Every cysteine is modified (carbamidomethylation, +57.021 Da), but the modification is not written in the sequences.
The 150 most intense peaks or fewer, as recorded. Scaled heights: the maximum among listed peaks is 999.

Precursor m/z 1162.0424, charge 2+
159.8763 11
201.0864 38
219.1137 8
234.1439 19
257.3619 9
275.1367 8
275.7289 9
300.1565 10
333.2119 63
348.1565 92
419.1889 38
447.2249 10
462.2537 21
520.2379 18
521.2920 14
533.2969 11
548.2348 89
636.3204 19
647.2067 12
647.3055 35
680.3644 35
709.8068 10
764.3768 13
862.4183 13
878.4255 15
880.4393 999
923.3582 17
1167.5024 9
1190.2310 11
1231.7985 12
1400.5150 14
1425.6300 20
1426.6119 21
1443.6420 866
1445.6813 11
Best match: MASSENGTNFRFTRFVEDSK
Conf.: 60%
Labelled peaks:
234.1439  y2
764.3768  y12-H2O++
880.4393  y7
1425.6300  b13-H2O
1426.6119  b13-NH3
1443.6420  b13

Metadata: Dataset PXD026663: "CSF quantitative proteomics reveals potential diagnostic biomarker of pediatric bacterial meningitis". Origin (species): Homo sapiens. Sample details: material: cerebrospinal fluid. The sample was digested using trypsin. Instrument: Q Exactive. Note that fragments of known charge are reported as if singly charged.